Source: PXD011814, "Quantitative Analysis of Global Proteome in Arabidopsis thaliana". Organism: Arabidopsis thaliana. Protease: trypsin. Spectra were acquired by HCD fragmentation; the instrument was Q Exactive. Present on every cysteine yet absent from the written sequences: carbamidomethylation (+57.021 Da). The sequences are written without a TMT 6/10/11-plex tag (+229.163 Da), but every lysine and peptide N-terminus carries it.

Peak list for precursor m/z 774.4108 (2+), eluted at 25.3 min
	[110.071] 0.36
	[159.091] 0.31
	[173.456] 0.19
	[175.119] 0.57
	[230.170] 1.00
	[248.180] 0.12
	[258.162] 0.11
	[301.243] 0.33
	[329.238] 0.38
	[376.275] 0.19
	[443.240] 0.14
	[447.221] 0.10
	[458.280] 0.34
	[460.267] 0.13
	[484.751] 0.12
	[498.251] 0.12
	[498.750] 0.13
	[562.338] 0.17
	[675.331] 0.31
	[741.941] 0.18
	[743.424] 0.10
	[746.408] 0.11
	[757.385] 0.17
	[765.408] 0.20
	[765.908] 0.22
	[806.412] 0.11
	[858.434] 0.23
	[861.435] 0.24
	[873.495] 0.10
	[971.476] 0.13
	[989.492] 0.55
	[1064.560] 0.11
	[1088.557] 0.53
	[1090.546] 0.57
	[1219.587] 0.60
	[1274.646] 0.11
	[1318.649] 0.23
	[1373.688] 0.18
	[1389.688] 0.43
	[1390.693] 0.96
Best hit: VEGCVSQVWVR
Estimated probability: 99%
Next best: n/a
Modifications: only the fixed ones; Chemical formula: C65[13C]4H111N18[15N]O19S; Mass error: -3.8 ppm; Cleavages seen: 8 of 10; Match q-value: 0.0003; Neutral mass: 1546.807 Da; Order taken from the database: G3-C4, V5-S6
Matched peaks:
	[110.071] 0.36 (unknown)
	[159.091] 0.31 (imm W)
	[173.456] 0.19 (unknown)
	[175.119] 0.57 (y1)
	[230.170] 1.00 (whole tag)
	[248.180] 0.12 (unknown)
	[258.162] 0.11 (unknown)
	[301.243] 0.33 (a1)
	[329.238] 0.38 (b1)
	[376.275] 0.19 (unknown)
	[443.240] 0.14 (y3-NH3)
	[447.221] 0.10 (unknown)
	[458.280] 0.34 (b2)
	[460.267] 0.13 (y3)
	[484.751] 0.12 (unknown)
	[498.251] 0.12 (unknown)
	[498.750] 0.13 (unknown)
	[562.338] 0.17 (unknown)
	[675.331] 0.31 (b4)
	[741.941] 0.18 (unknown)
	[743.424] 0.10 (unknown)
	[746.408] 0.11 (unknown)
	[757.385] 0.17 (unknown)
	[765.408] 0.20 (prec-H2O 2+)
	[765.908] 0.22 (prec-NH3 2+)
	[806.412] 0.11 (unknown)
	[858.434] 0.23 (unknown)
	[861.435] 0.24 (b6)
	[873.495] 0.10 (y7)
	[971.476] 0.13 (b7-H2O)
	[989.492] 0.55 (b7)
	[1064.560] 0.11 (unknown)
	[1088.557] 0.53 (b8)
	[1090.546] 0.57 (y9)
	[1219.587] 0.60 (y10)
	[1274.646] 0.11 (b9)
	[1318.649] 0.23 (unknown)
	[1373.688] 0.18 (unknown)
	[1389.688] 0.43 (unknown)
	[1390.693] 0.96 (unknown)
Likely co-fragmented peptide: GCPVNTHLFSGIEDGEK [z=3] - y1 at 376.28, b2 at 447.22, y3 at 562.34, b5 at 757.39, y5 at 806.41, b6 at 858.43